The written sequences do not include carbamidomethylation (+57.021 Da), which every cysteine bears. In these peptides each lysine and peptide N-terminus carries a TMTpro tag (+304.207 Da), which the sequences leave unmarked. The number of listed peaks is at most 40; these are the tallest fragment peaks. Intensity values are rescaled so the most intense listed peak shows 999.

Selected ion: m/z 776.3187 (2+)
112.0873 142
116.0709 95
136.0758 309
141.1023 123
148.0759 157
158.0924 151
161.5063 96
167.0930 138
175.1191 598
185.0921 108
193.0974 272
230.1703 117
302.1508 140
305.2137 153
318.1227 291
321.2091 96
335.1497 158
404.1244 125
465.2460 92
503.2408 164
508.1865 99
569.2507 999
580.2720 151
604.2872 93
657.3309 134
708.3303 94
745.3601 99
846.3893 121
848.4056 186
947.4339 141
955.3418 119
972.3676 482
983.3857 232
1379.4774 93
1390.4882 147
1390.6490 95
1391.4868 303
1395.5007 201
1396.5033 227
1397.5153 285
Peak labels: 175.1191 y1 +R, 335.1497 y2 +C, 569.2507 y4 +YA, 972.3676 y7 +QCD, 465.2460 b1 +C, 580.2720 b2 +D, 708.3303 b3 +Q, 983.3857 b5 +CD, 158.0924 y1-NH3, 318.1227 y2-NH3, 955.3418 y7-NH3, 404.1244 int. DQC, 112.0873 Imm-R-NH3, 136.0758 Imm-Y, 305.2137 whole tag
Likeliest peptide: CDQCDYACR [0.99]
Molecular formula: C54[13C]7H95N17[15N]2O22S3 | Mass error: -0.5 ppm | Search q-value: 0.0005 | Protein: Transcriptional repressor CTCF (CTCF, P49711) | Taxon: Homo sapiens | Observed mass: 1550.623 Da | Residues whose order the peaks leave open: C4-D5, Y6-A7

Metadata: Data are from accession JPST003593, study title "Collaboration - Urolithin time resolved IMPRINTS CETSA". The sample analysed here came from Homo sapiens. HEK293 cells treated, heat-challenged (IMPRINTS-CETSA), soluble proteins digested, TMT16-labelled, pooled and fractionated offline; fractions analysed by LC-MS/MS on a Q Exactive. Conditions of this sample: strain: HEK293; material: cells; fraction: 18. Proteins were subjected to digestion with trypsin. The instrument was Q Exactive, and the fragmentation method was HCD.